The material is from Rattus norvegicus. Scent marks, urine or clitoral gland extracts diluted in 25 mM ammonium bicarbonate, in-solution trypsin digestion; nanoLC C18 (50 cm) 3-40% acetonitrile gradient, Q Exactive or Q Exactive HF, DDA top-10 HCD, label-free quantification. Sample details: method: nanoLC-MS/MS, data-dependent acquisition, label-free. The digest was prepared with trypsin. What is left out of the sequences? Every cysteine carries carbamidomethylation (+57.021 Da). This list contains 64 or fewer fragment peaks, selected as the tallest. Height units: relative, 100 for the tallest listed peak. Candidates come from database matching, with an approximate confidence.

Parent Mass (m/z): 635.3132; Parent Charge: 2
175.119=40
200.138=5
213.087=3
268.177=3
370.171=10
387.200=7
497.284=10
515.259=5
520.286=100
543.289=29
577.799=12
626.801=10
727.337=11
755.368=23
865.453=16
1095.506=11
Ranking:
- DDKRPDGVPDR (0.99)
Modifications: none; Molecular formula: C51H84N18O20; Monoisotopic mass: 1268.6109 Da; Precursor mass error: +0.7 ppm; Share of listed intensity explained: 92%; Bond coverage: 6 of 10
Assigned peaks:
175.119=40 = y(1)
200.138=5 = ?
213.087=3 = int. PD
268.177=3 = ?
370.171=10 = y(3)-NH3
387.200=7 = y(3)
497.284=10 = int. DKRP
515.259=5 = b(4)
520.286=100 = y(9)^2+
543.289=29 = y(5)
577.799=12 = y(10)^2+
626.801=10 = parent-NH3^2+
727.337=11 = b(6)
755.368=23 = y(7)
865.453=16 = ?
1095.506=11 = b(10)